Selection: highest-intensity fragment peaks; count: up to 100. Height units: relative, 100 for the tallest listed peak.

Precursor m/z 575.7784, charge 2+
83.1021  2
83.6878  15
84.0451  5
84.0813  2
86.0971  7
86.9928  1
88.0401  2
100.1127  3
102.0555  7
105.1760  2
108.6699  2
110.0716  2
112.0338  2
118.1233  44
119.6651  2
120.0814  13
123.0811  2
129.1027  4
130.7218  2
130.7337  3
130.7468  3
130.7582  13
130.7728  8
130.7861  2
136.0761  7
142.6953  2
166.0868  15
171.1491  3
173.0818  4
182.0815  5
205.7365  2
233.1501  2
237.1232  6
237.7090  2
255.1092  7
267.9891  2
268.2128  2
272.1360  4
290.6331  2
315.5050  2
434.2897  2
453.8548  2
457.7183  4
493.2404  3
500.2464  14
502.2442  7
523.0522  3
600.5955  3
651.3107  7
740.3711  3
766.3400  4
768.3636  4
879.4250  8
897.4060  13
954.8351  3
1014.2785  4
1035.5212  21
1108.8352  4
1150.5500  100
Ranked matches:
1. DRLDREEAF (99%)
Mods: none; Monoisotopic mass: 1149.5415 Da; Error: +0.7 ppm; Share of listed intensity explained: 57%; Backbone bonds with an ion: 6 of 8; Protein: E3 ubiquitin-protein ligase RLIM (RLIM, Q9NVW2); Protein positions: 24-32; Organism: Homo sapiens; Measured neutral mass: 1149.542 Da
Annotation:
- 84.0451: imm E-H2O
- 86.0971: imm L/I
- 88.0401: a1
- 102.0555: imm E
- 120.0814: imm F
- 166.0868: y1
- 237.1232: y2
- 255.1092: b2-NH3
- 272.1360: b2
- 457.7183: b7^2
- 493.2404: b8^2
- 500.2464: b4
- 651.3107: y5
- 766.3400: y6
- 768.3636: b6-NH3
- 879.4250: y7
- 897.4060: b7-NH3
- 1035.5212: y8
- 1150.5500: parent

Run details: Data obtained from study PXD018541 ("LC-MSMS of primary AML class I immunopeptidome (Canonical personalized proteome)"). Sample source (organism): Homo sapiens. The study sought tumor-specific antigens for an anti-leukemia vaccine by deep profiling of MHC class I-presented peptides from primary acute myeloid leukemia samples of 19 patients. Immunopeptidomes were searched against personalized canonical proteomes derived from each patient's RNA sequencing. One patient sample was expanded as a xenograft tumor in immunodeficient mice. About 98 million thawed leukemic blasts were snap-frozen. MHC class I peptides were immunopurified and analysed by label-free LC-MS/MS on a Q Exactive HF, mostly in two technical replicates per sample. Recorded for this sample: material: leukemic blasts; clinical group: acute myeloid leukemia; extract: MHC class I peptides. The peptides were measured without protease digestion. These spectra were measured on Q Exactive HF.